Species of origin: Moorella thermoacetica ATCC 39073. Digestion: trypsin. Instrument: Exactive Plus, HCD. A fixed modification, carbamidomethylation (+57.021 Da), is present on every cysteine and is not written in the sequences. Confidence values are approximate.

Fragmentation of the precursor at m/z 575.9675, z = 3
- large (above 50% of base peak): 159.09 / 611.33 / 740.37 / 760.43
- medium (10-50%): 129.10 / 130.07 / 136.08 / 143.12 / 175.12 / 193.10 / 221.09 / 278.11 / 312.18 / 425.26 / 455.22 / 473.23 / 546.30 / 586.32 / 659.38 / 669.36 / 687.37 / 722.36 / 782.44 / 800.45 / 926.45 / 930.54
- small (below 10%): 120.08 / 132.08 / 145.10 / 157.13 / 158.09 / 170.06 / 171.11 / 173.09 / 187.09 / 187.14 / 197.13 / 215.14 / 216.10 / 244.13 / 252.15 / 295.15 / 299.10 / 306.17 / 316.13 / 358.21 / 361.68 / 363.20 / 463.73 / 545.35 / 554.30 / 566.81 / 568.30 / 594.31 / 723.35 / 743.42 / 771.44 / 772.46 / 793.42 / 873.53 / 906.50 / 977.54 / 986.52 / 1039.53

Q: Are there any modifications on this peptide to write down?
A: Modifications to report: none.

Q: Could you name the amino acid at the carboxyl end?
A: It is arginine (R).

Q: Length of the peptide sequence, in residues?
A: 15 amino acid residues.

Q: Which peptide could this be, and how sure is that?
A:
1. KGTADLTLWEGEIHR, probability 0.99

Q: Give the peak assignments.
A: int(TA-28) (145.10); y1-17 (158.09); Imm-W (159.09); int(TA) (173.09); y1 (175.12); int(LT-28) (187.14); int(LT-18) (197.13); int(LT) (215.14); y2-17 (295.15); y5^2 (306.17); y2 (312.18); int(WE) (316.13); b4 (358.21); y6-18^2 (361.68); y3 (425.26); y7-17^2 (455.22); y7^2 (463.73); b5 (473.23); y4 (554.30); b6-18 (568.30); b6 (586.32); y5 (611.33); b7-18 (669.36); b7 (687.37); y6-18 (722.36); y6-17 (723.35); y6 (740.37); b8-18 (782.44); b8 (800.45); y7 (926.45); b9 (986.52); y8 (1039.53)